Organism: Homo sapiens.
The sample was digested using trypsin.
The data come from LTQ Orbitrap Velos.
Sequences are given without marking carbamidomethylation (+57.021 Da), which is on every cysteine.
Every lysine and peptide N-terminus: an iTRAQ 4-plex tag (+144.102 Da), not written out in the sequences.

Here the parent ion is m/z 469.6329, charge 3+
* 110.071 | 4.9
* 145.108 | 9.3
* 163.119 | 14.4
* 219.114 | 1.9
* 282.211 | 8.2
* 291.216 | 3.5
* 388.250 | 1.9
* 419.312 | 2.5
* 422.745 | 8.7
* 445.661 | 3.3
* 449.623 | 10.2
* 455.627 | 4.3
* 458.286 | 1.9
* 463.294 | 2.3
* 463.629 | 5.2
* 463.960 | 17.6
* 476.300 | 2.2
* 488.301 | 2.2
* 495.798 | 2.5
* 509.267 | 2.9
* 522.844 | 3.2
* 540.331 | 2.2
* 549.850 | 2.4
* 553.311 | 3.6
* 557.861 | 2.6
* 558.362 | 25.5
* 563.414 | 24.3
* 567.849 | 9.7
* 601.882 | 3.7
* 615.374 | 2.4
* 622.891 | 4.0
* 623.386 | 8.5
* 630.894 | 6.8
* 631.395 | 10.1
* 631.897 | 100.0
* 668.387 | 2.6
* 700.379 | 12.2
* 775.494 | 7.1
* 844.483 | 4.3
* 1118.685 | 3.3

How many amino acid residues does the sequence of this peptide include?
Its length is 8 residues.

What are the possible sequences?
  FAIRPDKK | 0.99

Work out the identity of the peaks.
145.108 (tag ion) | 282.211 (y2^2+) | 291.216 (y1) | 388.250 (y4^2+) | 422.745 (b6^2+) | 458.286 (b3-18) | 463.629 (parent-18^3+) | 463.960 (parent-17^3+) | 476.300 (b3) | 522.844 (y6^2+) | 549.850 (y7-17^2+) | 558.362 (y7^2+) | 563.414 (y2) | 615.374 (b4-17) | 775.494 (y4) | 844.483 (b6)

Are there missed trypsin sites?
No cut occurred after K7, so the count is 1.

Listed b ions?
b3 and b6.

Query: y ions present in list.
y1, y2, y4, y6 and y7.

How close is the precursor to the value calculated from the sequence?
Calc. m/z 469.6330, error -0.2 ppm.